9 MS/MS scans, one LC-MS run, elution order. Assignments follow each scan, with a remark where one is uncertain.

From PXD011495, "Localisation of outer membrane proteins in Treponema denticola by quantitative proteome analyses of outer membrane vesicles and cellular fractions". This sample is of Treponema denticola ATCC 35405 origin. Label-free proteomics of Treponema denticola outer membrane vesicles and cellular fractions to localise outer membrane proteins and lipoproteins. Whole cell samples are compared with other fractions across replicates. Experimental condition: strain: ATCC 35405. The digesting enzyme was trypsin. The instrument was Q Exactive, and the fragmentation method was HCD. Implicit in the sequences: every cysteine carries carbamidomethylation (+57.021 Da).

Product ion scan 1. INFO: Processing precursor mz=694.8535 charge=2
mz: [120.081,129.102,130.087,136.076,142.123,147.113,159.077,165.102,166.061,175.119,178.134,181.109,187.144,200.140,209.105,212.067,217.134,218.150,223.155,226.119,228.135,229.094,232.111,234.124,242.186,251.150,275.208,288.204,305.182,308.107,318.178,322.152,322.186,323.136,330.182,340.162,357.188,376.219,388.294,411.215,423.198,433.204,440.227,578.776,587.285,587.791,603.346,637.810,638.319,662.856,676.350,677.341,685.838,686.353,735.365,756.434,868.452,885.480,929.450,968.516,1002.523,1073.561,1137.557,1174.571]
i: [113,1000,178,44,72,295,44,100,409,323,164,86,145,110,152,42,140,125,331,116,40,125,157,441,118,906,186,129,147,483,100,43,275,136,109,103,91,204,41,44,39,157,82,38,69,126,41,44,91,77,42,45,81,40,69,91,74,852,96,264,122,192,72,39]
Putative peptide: LHASTQM[Oxidation]NIASAK with an M+1 precursor
Posterior probability: 99%
Alternatives: none
Elemental formula: C57H98N18O20S | Explained intensity: 38% | Bond coverage: 8 of 12
Peak annotations: y1-H2O 129.10; y1-NH3 130.09; y1 147.11; y2-H2O 200.14; y2 218.15; a2 223.16; b2 251.15; y3 305.18; b3 322.19; y4 376.22; y6 603.35; y12 2+ 637.81; precursor-NH3 2+ 685.84; y10-CH4SO 1002.52; y11-CH4SO 1073.56; y11 1137.56

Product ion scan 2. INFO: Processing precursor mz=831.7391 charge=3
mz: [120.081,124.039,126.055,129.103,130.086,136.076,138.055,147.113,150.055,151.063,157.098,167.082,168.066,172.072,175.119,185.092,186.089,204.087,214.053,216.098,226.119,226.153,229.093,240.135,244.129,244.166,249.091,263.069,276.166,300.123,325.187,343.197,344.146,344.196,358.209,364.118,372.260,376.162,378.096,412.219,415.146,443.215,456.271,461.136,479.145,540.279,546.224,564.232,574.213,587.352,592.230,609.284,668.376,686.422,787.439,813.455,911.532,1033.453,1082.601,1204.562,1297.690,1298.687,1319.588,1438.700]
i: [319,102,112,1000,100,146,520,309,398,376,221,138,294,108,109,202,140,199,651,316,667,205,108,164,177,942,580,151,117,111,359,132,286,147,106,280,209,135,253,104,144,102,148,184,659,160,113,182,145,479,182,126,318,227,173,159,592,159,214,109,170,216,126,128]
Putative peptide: TM[Oxidation]DDIVFGNGQSQGNPQVSQKPK with an M+2 precursor
Posterior probability: 95%
Alternatives: none
Elemental formula: C104H167N31O38S | Explained intensity: 59% | Bond coverage: 12 of 22
Peak annotations: imm. F 120.08; y1-H2O 129.10; y1-NH3 130.09; y1 147.11; b2-CH4SO 185.09; y2-H2O 226.15; internal-GNG 229.09; y2 244.17; b2 249.09; internal-PQV 325.19; internal-DDI 344.15; internal-SQK 344.20; b3 364.12; y3 372.26; internal-FGNG 376.16; internal-M[Oxidation]DD 378.10; internal-PQVS 412.22; b4-CH4SO 415.15; internal-DDIV 443.22; y8 2+ 456.27; b4-H2O 461.14; b4 479.15; internal-PQVSQ 540.28; a5 564.23; y5 587.35; b5 592.23; internal-PQVSQK 668.38; y6 686.42; y8 911.53; y10 1082.60; y12 1297.69; y12 isotope 1298.69

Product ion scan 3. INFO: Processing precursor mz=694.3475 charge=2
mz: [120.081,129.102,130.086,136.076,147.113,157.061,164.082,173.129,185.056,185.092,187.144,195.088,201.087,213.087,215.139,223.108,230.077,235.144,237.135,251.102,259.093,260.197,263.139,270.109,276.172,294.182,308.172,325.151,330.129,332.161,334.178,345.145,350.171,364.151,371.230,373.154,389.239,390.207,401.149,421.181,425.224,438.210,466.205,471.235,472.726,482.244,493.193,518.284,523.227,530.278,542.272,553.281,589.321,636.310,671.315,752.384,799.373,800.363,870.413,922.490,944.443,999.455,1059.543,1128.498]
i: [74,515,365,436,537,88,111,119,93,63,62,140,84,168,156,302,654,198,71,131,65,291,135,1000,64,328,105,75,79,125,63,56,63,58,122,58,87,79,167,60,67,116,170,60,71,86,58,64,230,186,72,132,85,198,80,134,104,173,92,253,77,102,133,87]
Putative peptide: N[Deamidated]NVHGIYAEELK
Posterior probability: 50%
Alternatives: NN[Deamidated]VHGIYAEELK [50%]
The peaks do not settle the modification site.
Peak annotations (best match): y1-H2O 129.10; y1-NH3 130.09; imm. Y 136.08; y1 147.11; internal-HG 195.09; internal-AE 201.09; b2 230.08; internal-VH 237.14; internal-EE 259.09; y2 260.20; internal-HGI 308.17; internal-AEE 330.13; internal-GIY 334.18; internal-YAE 364.15; y3-H2O 371.23; y3 389.24; a4 438.21; b4 466.21; internal-HGIY 471.24; internal-YAEE 493.19; y4 518.28; b5 523.23; y9 2+ 530.28; y5 589.32; b6 636.31; y6 752.38; b7 799.37; b8 870.41; y8 922.49; b9 999.46; y9 1059.54; b10 1128.50

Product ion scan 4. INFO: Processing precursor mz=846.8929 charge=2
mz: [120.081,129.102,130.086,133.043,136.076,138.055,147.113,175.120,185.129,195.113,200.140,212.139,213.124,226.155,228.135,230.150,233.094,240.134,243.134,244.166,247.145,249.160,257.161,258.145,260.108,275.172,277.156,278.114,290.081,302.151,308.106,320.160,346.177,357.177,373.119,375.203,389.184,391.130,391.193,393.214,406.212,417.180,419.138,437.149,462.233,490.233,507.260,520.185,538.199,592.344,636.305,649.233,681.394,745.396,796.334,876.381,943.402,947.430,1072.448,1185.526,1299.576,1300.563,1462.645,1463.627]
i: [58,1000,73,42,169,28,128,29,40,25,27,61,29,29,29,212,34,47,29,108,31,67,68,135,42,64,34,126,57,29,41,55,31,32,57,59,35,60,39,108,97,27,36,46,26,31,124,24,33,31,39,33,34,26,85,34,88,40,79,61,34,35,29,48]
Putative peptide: TKYNIEFCETMQK with an M+1 precursor
Posterior probability: 50%
Alternatives: TKYN[Deamidated]IEFCETMQK [50%]
A deamidated peptide is hard to tell from a heavier isotope of the unmodified one.
Peak annotations (best match): imm. F 120.08; y1-H2O 129.10; y1-NH3 130.09; imm. C(cam) 133.04; imm. Y 136.08; y1 147.11; b2-H2O 212.14; b2-NH3 213.12; b2 230.15; y2-H2O 257.16; y2-NH3 258.15; y2 275.17; internal-NIE 357.18; internal-CET-H2O 373.12; b3-H2O 375.20; y3-NH3 389.18; internal-CET 391.13; b3 393.21; y3 406.21; internal-EFC-H2O 419.14; internal-EFC 437.15; b4-NH3 490.23; b4 507.26; internal-FCET 538.20; y5 636.31; y6 796.33; y7 943.40; y8 1072.45; b9 1185.53; y10 1299.58; y11 1462.65

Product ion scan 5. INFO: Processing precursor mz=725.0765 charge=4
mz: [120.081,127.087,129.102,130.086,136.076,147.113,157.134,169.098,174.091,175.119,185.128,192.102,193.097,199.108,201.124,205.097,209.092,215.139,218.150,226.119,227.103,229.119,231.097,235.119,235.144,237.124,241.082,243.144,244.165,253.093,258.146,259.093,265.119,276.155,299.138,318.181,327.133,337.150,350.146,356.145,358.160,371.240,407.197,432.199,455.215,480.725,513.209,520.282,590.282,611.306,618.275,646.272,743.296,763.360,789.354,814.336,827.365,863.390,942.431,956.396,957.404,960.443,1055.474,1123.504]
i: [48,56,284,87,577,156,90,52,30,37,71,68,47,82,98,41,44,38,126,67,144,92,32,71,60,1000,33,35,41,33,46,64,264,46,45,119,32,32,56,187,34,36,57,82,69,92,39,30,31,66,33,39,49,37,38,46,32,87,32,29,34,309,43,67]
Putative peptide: TYVEENKYYEPEEVYPHDYTEAK with an M+1 precursor
Posterior probability: 80%
Alternatives: TYVEEN[Deamidated]KYYEPEEVYPHDYTEAK [10%]
A deamidated peptide is hard to tell from a heavier isotope of the unmodified one.
Peak annotations (best match): y1-H2O 129.10; y1-NH3 130.09; imm. Y 136.08; y1 147.11; internal-EP-CO 199.11; y2-NH3 201.12; internal-EP-H2O 209.09; y2 218.15; internal-EP 227.10; internal-VE 229.12; internal-TE 231.10; internal-PH 235.12; a2 237.12; internal-EE-H2O 241.08; internal-NK 243.14; internal-HD 253.09; internal-EE 259.09; b2 265.12; internal-YY-CO 299.14; internal-YY 327.13; internal-PHD 350.15; internal-EPE 356.15; internal-VEE 358.16; y7 2+ 432.20; internal-PEEV 455.22; y8 2+ 480.73; internal-YPHD 513.21; y5 611.31; internal-PEEVY 618.28; internal-PHDYTE 743.30; y13 2+ 789.35; y7 863.39; y8-H2O 942.43; y8 960.44; y9 1123.50

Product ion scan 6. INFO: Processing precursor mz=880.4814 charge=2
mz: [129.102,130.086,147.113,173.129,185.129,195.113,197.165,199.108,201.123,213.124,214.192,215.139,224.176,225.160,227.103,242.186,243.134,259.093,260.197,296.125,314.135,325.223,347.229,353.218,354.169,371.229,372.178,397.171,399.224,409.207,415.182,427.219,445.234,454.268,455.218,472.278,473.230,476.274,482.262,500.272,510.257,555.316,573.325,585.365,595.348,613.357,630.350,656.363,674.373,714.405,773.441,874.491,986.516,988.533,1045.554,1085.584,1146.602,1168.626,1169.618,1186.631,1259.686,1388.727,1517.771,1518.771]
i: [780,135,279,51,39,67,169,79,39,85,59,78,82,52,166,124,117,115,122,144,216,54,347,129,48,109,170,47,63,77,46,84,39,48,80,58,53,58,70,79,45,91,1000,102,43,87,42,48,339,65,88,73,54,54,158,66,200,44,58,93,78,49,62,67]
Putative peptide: KLEELTGNTVTPESLK with an M+1 precursor
Posterior probability: 99%
Alternatives: none
Elemental formula: C76H131N19O28 | Explained intensity: 89% | Bond coverage: 14 of 15
Peak annotations: y1-H2O 129.10; y1-NH3 130.09; y1 147.11; internal-TV-CO 173.13; internal-TP 199.11; internal-TV 201.12; a2 214.19; internal-LT 215.14; b2-H2O 224.18; b2-NH3 225.16; internal-PE 227.10; b2 242.19; internal-LE 243.13; internal-EE 259.09; y2 260.20; internal-PES-H2O 296.13; internal-PES 314.14; y3 347.23; b3-H2O 353.22; internal-LEE-H2O 354.17; b3 371.23; internal-LEE 372.18; internal-TVTP 399.22; internal-TPES 415.18; internal-VTPE 427.22; a4 472.28; y4 476.27; b4-H2O 482.26; b4 500.27; y5-H2O 555.32; y5 573.33; a5 585.37; b5-H2O 595.35; b5 613.36; y12 2+ 630.35; y6-H2O 656.36; y6 674.37; b6 714.41; y7 773.44; y8 874.49; b9 986.52; y9 988.53; y10 1045.55; b10 1085.58; y11 1146.60; b11-H2O 1168.63; b11 1186.63; y12 1259.69; y13 1388.73; y14 1517.77; y14 isotope 1518.77

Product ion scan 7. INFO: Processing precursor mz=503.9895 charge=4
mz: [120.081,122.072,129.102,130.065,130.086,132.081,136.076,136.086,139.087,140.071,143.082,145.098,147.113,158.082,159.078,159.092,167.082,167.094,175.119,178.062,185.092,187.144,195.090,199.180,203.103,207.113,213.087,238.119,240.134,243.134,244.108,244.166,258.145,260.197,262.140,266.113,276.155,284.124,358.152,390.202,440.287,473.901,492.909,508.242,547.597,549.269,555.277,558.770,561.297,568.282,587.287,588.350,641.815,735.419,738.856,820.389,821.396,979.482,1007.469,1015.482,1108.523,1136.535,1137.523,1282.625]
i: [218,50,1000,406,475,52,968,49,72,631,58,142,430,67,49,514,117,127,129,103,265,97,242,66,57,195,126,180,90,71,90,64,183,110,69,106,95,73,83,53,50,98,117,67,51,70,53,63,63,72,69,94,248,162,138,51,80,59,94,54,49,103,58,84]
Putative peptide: ETAAYGHFGRPEFSWEK with an M+1 precursor
Posterior probability: 99%
Alternatives: none
Elemental formula: C93H126N24O27 | Explained intensity: 55% | Bond coverage: 8 of 16
Peak annotations: imm. F 120.08; y1-H2O 129.10; y1-NH3 130.09; imm. Y 136.08; internal-AA 143.08; y1 147.11; imm. W 159.09; internal-GH-CO 167.09; internal-GH 195.09; a2 203.10; b2-H2O 213.09; y2-H2O 258.15; y2 276.16; b3-H2O 284.12; internal-YGH 358.15; y11 3+ 473.90; y12 3+ 492.91; y4 549.27; y9 2+ 568.28; y10 2+ 641.82; y12 2+ 738.86; y13 2+ 820.39; y10 1282.63

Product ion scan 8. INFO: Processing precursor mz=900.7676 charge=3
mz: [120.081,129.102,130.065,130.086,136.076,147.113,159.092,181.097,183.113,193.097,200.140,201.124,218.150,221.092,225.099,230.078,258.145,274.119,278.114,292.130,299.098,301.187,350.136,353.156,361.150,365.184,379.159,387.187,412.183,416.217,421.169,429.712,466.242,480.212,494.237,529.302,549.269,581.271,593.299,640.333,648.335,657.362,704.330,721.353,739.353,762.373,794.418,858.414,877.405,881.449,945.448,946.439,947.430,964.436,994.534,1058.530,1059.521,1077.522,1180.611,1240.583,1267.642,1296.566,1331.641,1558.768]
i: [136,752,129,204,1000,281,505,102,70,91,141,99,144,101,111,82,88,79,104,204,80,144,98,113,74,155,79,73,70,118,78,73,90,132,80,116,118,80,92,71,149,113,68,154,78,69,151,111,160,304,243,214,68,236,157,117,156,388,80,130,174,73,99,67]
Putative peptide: KAGYEVNDSIYQSWLSHQIDM[Oxidation]AK with an M+1 precursor
Posterior probability: 99%
Alternatives: none
Elemental formula: C119H179N31O39S | Explained intensity: 88% | Bond coverage: 18 of 22
Peak annotations: b3-H2O 2+ 120.08; y1-H2O 129.10; y1-NH3 130.09; imm. Y 136.08; y1 147.11; imm. W 159.09; b2-NH3 183.11; internal-GY-CO 193.10; b2 200.14; y2-NH3 201.12; y2 218.15; internal-GY 221.09; internal-SH 225.10; internal-ND 230.08; internal-SW 274.12; internal-YQ 292.13; y3-CH4SO 301.19; internal-GYE 350.14; internal-SHQ 353.16; internal-YQS-H2O 361.15; y3 365.18; internal-YQS 379.16; y4-CH4SO 416.22; internal-AGYE 421.17; y7 2+ 429.71; internal-LSHQ 466.24; y4 480.21; internal-HQID 494.24; y5-CH4SO 529.30; b5 549.27; y5 593.30; b6 648.34; y6-CH4SO 657.36; y6-NH3 704.33; y6 721.35; b7 762.37; y7-CH4SO 794.42; y7 858.41; b8 877.41; y8-CH4SO 881.45; y8 945.45; b9 964.44; y9-CH4SO 994.53; y9 1058.53; b10-H2O 1059.52; b10 1077.52; y10-CH4SO 1180.61; b11 1240.58; y11-CH4SO 1267.64; y11 1331.64; y13-CH4SO 1558.77

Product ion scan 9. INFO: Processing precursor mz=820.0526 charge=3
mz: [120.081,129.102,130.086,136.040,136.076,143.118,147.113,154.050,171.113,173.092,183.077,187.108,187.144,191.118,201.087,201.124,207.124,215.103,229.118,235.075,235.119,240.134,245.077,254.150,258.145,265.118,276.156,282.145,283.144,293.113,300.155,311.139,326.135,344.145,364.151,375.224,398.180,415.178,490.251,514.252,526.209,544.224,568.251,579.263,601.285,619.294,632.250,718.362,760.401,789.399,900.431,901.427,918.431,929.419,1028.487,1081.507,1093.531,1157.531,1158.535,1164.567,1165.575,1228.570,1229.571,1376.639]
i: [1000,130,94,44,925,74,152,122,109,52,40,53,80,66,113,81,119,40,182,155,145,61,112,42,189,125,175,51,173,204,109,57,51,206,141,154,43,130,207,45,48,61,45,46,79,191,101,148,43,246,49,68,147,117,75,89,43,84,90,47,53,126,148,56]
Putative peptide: SM[Oxidation]YPHPTVVEAFYEAVEDVEK with an M+2 precursor
Posterior probability: 99%
Alternatives: none
Elemental formula: C111H162N24O37S | Explained intensity: 88% | Bond coverage: 14 of 20
Peak annotations: imm. F 120.08; y1-H2O 129.10; y1-NH3 130.09; imm. Y 136.08; internal-AV-CO 143.12; y1 147.11; internal-AV 171.11; internal-EA-CO 173.09; internal-EA-H2O 183.08; internal-DV-CO 187.11; internal-EA 201.09; internal-TV 201.12; internal-PH-CO 207.12; internal-DV 215.10; internal-VE 229.12; b2 235.08; internal-PH 235.12; internal-ED 245.08; y2-H2O 258.15; internal-YE-CO 265.12; y2 276.16; internal-VEA-H2O 282.15; internal-FY-CO 283.14; internal-YE 293.11; internal-VEA 300.16; internal-FY 311.14; internal-VED-H2O 326.14; internal-VED 344.15; internal-YEA 364.15; y3 375.22; internal-YPH 398.18; y4 490.25; b5-CH4SO 568.25; y5-H2O 601.29; y5 619.29; b5 632.25; y6 718.36; y7 789.40; y8-H2O 900.43; a8 901.43; b8 929.42; b9 1028.49; y9 1081.51; b10-CH4SO 1093.53; b10 1157.53; b10 isotope 1158.54; b11-CH4SO 1164.57; b11-CH4SO isotope 1165.58; b11 1228.57; b11 isotope 1229.57